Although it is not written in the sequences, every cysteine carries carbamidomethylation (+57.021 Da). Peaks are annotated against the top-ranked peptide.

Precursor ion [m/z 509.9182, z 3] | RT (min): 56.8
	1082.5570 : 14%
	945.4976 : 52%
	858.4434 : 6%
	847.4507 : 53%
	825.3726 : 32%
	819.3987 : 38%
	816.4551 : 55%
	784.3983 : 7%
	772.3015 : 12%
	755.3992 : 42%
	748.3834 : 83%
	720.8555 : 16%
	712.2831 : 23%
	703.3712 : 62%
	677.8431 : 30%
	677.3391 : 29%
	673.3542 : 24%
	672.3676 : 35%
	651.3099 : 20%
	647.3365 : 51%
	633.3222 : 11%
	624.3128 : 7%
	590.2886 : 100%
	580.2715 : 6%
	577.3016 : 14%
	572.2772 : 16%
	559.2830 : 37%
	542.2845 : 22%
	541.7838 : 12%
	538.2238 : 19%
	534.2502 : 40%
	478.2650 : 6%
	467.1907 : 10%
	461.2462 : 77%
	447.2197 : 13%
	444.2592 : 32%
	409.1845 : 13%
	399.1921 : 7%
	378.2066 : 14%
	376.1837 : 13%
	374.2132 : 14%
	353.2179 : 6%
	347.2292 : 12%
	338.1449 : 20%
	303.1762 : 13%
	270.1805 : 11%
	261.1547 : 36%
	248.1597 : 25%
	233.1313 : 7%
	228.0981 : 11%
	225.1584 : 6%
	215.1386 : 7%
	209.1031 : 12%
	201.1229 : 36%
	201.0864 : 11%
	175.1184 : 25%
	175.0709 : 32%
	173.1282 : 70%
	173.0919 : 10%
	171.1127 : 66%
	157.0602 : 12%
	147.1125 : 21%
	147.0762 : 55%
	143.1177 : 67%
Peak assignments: 147.0762 = a2, 157.0602 = b2-H2O, 173.0919 = int AE-CO, 175.0709 = b2, 175.1184 = y1, 201.0864 = int AE, 209.1031 = int AH, 228.0981 = b3-H2O, 303.1762 = y2, 338.1449 = int EAH, 374.2132 = y3, 409.1845 = int AEAH, 461.2462 = y4, 467.1907 = int EAHE, 534.2502 = b10^2, 541.7838 = y9^2, 572.2772 = y5-H2O, 577.3016 = y10^2, 590.2886 = y5, 677.3391 = y12^2, 677.8431 = y12^2 iso1, 703.3712 = y6, 712.2831 = b7, 720.8555 = y13^2, 816.4551 = y7, 825.3726 = b8, 945.4976 = y8, 1082.5570 = y9
Plausible peptides:
1. SSAEAHELIESAQR [99%]
Monoisotopic mass: 1526.7325 Da
Mass error: +0.2 ppm
Intensity explained: 47%
Cleavages seen: 12 of 13
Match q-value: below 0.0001
Neutral mass: 1526.733 Da
Order taken from the database: A3-E4

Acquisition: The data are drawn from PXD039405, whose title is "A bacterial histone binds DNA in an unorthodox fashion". Sample details: organism: Bdellovibrio bacteriovorus; material: cells; extract: whole cell extract; method: Q Exactive, HCD, 120 min gradient. Peptides were generated by digestion with trypsin. The method of fragmentation was HCD.